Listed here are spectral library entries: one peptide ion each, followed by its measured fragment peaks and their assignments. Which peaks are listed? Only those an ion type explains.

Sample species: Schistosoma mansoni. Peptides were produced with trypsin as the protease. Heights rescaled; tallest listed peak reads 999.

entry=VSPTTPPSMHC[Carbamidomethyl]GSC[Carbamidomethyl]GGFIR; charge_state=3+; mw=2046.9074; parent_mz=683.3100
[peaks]
159.112 <55> <a2>
171.112 <141> <internal PT-CO>
175.119 <170> <y1>
181.097 <139> <internal PT-H2O>
185.092 <82> <internal SP>
187.108 <52> <b2>
199.108 <87> <internal PT>
264.134 <43> <internal PPS-H2O>
282.144 <145> <internal PPS>
288.203 <69> <y2>
413.184 <34> <internal PPSM>
549.318 <40> <y5>
709.344 <49> <y6>
796.374 <52> <y7>
853.396 <272> <y8>
1013.427 <384> <y9>
1150.487 <462> <y10>
1281.527 <109> <y11>
1368.561 <184> <y12>
1447.596 <44> <y13-H2O>
1465.615 <999> <y13>
1544.661 <53> <y14-H2O>
1663.724 <60> <y15>
END
Assignment confidence: 99%

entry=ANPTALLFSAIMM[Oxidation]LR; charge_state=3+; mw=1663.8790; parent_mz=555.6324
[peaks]
120.079 <999> <imm(F)>
158.093 <82> <a2>
169.061 <265> <b2-NH3>
175.119 <458> <y1>
186.087 <286> <b2>
252.134 <288> <internal PTA-H2O>
255.149 <58> <a3>
270.144 <421> <internal PTA>
271.175 <58> <y2-NH3>
288.202 <118> <y2>
383.228 <284> <internal PTAL>
435.235 <127> <y3>
496.315 <137> <internal PTALL>
502.281 <925> <y4-CH4SO>
566.279 <812> <y4>
615.366 <636> <y5-CH4SO>
679.359 <335> <y5>
681.388 <89> <b7>
686.400 <367> <y6-CH4SO>
750.403 <155> <y6>
773.435 <589> <y7-CH4SO>
837.442 <207> <y7>
920.496 <205> <y8-CH4SO>
END
Assignment confidence: 95%